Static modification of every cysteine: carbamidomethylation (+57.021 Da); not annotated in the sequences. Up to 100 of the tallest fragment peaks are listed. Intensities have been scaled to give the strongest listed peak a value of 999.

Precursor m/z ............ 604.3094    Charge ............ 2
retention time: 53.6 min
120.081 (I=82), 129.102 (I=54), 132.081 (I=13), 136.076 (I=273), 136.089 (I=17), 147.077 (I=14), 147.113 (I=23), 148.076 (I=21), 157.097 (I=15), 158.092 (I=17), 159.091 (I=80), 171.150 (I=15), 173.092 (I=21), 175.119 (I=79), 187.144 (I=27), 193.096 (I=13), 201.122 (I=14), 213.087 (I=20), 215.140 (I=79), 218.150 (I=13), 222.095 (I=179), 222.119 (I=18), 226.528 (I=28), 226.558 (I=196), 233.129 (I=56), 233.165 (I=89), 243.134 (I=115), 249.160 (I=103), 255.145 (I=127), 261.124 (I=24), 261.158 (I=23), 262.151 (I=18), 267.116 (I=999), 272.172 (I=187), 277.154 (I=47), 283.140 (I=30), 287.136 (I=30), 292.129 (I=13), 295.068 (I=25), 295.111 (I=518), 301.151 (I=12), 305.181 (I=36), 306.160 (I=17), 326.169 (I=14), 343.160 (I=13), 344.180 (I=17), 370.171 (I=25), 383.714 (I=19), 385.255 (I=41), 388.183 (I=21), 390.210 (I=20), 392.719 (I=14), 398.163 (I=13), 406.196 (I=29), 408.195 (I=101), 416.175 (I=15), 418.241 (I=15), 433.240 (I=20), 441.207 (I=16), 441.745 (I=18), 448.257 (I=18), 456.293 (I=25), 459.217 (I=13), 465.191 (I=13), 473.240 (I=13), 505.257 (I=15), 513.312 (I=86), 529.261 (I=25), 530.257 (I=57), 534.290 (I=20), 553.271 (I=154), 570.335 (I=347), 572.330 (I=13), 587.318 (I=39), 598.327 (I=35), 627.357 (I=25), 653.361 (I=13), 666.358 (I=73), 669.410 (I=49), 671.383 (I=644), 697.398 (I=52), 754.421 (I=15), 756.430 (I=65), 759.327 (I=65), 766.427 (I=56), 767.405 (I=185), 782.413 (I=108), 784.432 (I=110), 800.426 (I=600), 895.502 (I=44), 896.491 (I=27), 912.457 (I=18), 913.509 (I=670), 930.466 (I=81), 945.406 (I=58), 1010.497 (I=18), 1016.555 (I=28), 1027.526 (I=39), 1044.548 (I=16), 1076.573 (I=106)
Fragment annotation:
175.119: y1 +R
272.172: y2 +P
385.255: y3 +I
456.293: y4 +A
513.312: y5 +G
570.335: y6 +G
671.383: y7 +T
800.426: y8 +E
913.509: y9 +L
1076.573: y10 +Y
295.111: b2 +MY
408.195: b3 +L
158.092: y1-NH3
255.145: y2-NH3
277.154: y6-NH3^2
782.413: y8-H2O
895.502: y9-H2O
896.491: y9-NH3
448.257: y9-H2O^2
267.116: a2
215.140: internal LE-CO
243.134: internal LE
287.136: internal TGGA
326.169: internal LET-H2O
344.180: internal LET
406.196: internal YLE
136.076: immonium Y
Suggested sequence: MYLETGGAIPR, 0.99
Mods: none; Molecular formula: C53H86N14O16S; Theoretical neutral mass: 1206.6067 Da; Precursor mass error: -2.0 ppm; Explained intensity: 65%; Bonds covered: 10 of 10; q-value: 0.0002; From protein: Ribonuclease R (rnr, H9UB40); Residues: 566-576; Precursor neutral mass: 1206.604 Da; Residues whose order the peaks leave open: none

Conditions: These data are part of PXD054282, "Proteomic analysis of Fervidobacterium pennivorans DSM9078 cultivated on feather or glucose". The sample comes from Fervidobacterium pennivorans DSM 9078. Experimental condition: strain: DSM 9078; genome: CP003260. The proteins underwent trypsin digestion. Recorded on Orbitrap Exploris 480.